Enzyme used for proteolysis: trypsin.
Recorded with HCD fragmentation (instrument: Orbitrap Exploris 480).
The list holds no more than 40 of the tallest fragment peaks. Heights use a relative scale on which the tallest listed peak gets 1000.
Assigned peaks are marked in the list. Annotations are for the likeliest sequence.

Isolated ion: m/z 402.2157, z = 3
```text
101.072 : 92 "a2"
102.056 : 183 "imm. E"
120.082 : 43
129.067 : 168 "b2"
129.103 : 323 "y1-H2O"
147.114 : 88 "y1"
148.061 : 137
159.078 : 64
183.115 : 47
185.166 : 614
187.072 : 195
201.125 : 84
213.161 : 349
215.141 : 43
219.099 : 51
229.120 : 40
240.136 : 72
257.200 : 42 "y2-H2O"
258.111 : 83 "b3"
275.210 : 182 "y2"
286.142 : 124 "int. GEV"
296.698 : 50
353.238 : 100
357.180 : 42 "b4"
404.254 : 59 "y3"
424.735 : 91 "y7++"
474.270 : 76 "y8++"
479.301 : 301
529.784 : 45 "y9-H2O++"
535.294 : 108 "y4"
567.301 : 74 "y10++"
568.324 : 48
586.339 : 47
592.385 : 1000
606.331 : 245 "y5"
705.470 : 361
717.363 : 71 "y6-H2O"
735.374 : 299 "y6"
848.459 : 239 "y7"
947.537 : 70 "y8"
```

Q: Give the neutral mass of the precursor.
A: Mass (neutral) 1203.625 Da, computed as (m/z − 1.00728) × 3.

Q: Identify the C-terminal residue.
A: K, lysine.

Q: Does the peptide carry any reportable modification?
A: Negative.

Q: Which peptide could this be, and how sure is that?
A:
1) AGEVLEAMEKK, 99%

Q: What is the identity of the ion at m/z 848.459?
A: The m/z 848.459 peak is y7, meaning the last 7 residues (LEAMEKK), charge 1+.